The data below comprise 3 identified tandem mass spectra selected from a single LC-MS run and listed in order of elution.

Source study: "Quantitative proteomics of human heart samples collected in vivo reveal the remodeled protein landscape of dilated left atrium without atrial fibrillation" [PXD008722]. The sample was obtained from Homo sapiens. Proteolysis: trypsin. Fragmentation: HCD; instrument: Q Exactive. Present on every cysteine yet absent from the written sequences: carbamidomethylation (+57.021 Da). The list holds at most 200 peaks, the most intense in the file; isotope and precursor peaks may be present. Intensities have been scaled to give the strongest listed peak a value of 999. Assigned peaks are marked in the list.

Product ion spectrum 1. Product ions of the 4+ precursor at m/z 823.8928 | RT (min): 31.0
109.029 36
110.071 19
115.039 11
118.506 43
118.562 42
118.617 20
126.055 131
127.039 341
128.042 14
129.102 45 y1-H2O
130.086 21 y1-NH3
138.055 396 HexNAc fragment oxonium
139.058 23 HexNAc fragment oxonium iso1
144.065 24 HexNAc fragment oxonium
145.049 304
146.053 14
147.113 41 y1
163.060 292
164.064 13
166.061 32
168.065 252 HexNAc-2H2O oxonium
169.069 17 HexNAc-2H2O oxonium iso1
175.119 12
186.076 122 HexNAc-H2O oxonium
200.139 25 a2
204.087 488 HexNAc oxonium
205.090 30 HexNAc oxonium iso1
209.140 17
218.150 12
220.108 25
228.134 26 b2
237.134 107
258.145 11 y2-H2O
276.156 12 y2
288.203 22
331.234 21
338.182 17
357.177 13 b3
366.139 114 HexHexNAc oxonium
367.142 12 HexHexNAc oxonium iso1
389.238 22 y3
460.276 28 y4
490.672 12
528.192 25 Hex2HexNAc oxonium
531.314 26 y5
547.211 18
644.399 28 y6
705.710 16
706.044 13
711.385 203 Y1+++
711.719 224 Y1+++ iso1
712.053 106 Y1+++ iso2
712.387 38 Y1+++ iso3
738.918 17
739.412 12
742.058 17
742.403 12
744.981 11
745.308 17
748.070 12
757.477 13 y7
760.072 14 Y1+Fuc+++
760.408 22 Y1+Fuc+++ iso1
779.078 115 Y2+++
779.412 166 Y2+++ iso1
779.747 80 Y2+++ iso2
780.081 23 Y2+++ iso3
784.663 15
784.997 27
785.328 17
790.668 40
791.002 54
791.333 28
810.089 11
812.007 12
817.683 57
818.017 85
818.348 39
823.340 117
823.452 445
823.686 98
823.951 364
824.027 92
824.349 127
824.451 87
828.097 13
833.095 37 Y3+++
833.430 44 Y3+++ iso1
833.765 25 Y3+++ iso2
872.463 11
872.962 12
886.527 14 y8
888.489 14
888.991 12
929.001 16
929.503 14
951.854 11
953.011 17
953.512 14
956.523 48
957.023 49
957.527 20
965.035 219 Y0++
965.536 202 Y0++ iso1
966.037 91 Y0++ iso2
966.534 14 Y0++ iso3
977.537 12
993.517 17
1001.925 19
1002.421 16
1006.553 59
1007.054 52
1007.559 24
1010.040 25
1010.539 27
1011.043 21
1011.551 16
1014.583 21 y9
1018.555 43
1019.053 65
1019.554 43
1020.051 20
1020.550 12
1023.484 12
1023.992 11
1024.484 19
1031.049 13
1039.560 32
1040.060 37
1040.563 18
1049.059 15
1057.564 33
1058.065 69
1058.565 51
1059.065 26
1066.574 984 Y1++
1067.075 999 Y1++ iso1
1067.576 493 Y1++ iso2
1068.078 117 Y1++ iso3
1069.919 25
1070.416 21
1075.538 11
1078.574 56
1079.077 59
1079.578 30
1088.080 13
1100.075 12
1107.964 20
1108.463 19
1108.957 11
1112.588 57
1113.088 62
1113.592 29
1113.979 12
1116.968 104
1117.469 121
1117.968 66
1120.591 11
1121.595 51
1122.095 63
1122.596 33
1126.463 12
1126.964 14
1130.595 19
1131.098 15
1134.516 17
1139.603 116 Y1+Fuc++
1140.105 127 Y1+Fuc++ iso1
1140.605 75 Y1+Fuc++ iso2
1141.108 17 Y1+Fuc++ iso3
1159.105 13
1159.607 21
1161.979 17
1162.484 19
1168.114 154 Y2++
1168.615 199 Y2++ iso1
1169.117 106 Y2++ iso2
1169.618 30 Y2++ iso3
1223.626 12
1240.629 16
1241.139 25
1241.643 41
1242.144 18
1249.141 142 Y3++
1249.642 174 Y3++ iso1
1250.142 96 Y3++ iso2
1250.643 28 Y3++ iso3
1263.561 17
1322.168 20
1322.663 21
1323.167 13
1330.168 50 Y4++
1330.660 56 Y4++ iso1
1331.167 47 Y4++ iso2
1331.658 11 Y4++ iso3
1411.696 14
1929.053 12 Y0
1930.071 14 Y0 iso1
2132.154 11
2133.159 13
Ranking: {"NLEKN[Glycan:HexNAc2Hex5Fuc1]STKQEILAALEK at M+1": 0.90}

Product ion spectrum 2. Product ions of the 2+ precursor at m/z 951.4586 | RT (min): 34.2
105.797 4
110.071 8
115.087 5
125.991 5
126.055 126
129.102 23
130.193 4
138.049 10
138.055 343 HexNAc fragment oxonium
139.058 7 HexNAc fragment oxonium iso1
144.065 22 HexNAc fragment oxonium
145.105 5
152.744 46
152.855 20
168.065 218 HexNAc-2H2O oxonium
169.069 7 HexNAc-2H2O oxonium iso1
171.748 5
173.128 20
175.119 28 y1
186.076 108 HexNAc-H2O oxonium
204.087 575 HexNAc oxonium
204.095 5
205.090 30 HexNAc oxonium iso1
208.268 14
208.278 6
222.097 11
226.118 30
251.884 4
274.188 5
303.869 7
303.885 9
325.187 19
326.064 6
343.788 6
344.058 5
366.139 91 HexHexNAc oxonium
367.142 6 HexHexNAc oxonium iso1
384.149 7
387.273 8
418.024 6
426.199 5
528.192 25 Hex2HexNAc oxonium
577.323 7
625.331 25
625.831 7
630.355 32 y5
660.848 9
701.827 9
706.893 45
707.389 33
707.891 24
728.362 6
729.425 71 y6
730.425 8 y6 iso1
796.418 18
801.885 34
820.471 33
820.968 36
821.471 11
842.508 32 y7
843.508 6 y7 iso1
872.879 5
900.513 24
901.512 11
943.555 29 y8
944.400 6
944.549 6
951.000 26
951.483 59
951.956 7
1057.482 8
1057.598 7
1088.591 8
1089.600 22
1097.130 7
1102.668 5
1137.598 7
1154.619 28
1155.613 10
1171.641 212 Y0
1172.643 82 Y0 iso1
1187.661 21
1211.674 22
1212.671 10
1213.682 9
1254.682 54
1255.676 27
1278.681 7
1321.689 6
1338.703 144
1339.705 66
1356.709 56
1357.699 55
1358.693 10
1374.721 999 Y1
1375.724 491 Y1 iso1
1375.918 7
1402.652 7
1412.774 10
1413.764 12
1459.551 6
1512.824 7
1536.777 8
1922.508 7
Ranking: {"N[Glycan:HexNAc2Hex2]NTIVNELVR": 0.90}

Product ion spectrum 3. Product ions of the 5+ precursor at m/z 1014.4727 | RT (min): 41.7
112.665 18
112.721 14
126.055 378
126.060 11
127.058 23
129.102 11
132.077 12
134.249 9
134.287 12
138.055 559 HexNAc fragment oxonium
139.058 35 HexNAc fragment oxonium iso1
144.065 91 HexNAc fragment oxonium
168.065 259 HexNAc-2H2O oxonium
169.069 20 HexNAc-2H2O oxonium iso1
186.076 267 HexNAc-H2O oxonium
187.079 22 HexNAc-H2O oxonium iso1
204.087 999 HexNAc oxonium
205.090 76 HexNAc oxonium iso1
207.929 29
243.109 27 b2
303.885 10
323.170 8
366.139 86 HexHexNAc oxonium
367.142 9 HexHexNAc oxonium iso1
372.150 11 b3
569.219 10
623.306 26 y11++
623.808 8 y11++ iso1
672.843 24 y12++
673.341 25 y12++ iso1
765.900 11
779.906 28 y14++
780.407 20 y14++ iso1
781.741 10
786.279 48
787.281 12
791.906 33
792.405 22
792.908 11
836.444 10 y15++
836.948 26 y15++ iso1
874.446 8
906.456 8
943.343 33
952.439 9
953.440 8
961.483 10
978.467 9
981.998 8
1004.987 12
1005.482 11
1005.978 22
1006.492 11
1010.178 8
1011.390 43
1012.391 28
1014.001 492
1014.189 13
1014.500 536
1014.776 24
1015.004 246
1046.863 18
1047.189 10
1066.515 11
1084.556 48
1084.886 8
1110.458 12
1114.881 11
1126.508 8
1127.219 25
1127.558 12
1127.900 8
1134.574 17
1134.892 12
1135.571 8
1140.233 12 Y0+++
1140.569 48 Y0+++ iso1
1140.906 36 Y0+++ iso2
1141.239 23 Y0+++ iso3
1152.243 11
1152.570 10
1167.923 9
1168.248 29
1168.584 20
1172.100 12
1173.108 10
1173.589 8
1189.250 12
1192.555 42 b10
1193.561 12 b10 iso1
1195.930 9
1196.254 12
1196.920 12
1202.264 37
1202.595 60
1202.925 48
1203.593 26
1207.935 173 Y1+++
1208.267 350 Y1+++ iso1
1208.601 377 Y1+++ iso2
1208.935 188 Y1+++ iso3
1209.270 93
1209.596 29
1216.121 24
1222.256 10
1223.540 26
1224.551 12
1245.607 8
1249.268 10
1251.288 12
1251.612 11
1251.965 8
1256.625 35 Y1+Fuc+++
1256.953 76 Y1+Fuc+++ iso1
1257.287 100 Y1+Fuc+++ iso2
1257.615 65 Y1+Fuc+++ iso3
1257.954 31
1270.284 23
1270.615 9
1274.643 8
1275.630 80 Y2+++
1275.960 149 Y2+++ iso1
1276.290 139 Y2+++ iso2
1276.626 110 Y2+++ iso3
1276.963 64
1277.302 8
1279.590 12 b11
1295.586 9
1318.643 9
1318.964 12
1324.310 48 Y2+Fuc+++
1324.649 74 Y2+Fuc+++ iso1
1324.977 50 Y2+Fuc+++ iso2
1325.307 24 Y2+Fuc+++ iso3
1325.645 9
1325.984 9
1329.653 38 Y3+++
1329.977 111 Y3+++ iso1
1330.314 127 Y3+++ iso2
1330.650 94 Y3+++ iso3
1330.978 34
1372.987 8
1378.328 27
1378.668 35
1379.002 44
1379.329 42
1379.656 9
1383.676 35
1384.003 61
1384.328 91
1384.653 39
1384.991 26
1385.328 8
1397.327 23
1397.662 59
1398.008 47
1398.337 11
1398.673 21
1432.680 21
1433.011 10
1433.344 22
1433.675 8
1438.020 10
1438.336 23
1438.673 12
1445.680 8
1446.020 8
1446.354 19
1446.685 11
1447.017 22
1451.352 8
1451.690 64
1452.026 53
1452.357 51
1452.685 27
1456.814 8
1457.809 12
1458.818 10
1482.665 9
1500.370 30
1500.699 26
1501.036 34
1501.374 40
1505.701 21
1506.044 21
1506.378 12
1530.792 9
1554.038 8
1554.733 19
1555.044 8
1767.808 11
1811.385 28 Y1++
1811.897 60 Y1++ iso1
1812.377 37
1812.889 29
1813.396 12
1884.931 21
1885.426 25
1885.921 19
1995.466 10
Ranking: {"NQELEDNVHISPN[Glycan:HexNAc5Hex3Fuc1]GSIITIVGTRPSNHGTYR at M+2": 0.90}